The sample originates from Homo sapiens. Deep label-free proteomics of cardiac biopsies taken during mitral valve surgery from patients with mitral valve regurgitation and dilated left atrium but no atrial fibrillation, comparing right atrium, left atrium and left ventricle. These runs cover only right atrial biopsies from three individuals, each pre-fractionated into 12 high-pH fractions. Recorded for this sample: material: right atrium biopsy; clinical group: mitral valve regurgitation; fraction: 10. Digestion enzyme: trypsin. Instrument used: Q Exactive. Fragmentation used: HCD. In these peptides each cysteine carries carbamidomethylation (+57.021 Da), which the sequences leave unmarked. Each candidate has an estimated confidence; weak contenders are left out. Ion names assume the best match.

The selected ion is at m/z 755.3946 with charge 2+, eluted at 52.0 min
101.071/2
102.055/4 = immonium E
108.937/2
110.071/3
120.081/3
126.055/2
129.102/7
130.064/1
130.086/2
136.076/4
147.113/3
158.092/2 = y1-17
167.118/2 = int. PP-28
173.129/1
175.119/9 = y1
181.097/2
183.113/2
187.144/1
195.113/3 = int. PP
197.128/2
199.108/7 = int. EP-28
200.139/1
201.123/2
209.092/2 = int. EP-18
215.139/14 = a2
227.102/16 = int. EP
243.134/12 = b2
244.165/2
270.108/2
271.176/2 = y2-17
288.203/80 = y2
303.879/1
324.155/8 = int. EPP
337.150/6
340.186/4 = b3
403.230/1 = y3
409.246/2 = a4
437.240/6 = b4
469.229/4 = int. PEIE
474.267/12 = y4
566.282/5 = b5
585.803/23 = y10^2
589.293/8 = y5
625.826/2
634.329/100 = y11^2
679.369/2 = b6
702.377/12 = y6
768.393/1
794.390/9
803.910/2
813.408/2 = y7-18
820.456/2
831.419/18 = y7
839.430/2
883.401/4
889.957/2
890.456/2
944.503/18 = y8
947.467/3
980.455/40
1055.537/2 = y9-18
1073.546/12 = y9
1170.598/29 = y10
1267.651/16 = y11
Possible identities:
* IEPPEIELDADLR (0.99)
Modifications: none; Formula: C66H108N16O24; Calculated monoisotopic mass: 1508.7722 Da; Precursor error: +1.6 ppm; Cleavages seen: 11 of 12; Protein: Titin (TTN, Q8WZ42); Position in protein: 26029-26041; Taxon: Homo sapiens; Residues whose order the peaks leave open: I1-E2